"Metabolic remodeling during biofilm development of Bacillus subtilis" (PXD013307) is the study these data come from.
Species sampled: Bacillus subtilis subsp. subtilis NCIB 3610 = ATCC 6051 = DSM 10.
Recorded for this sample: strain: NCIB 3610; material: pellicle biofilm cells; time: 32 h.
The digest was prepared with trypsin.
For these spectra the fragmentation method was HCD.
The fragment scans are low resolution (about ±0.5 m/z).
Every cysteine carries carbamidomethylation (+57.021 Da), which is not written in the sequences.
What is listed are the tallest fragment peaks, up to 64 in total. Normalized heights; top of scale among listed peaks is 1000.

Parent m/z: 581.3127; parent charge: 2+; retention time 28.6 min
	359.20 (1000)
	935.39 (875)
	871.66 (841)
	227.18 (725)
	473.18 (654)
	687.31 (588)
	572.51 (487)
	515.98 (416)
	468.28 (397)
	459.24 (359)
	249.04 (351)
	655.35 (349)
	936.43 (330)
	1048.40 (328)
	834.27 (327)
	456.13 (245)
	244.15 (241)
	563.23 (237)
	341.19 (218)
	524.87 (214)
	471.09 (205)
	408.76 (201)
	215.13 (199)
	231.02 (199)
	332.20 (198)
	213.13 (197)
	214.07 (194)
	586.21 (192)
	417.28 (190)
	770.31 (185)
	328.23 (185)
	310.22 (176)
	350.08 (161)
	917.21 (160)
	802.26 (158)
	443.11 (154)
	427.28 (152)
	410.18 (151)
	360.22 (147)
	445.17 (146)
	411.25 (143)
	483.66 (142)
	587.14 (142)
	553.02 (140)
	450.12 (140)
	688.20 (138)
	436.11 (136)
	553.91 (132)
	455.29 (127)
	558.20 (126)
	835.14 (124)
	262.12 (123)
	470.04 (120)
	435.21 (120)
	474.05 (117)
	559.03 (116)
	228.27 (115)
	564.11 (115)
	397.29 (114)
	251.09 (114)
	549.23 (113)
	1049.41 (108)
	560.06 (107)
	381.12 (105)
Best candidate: ILTM(+15.99)TINPDK
Estimated probability: 0.99
Monoisotopic mass: 1160.6111 Da; Precursor mass error: -0.2 ppm; Share of listed intensity explained: 51%; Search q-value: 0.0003; Taxon: Bacillus subtilis; Order not fixed by the main ion series: D9-K10
Peak assignments: 262.12 y2, 359.20 y3, 473.18 y4, 586.21 y5, 687.31 y6, 834.27 y7, 935.39 y8, 468.28 y8 2+, 1048.40 y9, 524.87 y9 2+, 227.18 b2, 328.23 b3, 244.15 y2-H2O, 341.19 y3-H2O, 456.13 y4-NH3, 310.22 b3-H2O, 558.20 b5-H2O, 572.51 precursor-H2O 2+, 360.22 y3 isotope, 474.05 y4 isotope, 688.20 y6 isotope, 835.14 y7 isotope, 936.43 y8 isotope, 1049.41 y9 isotope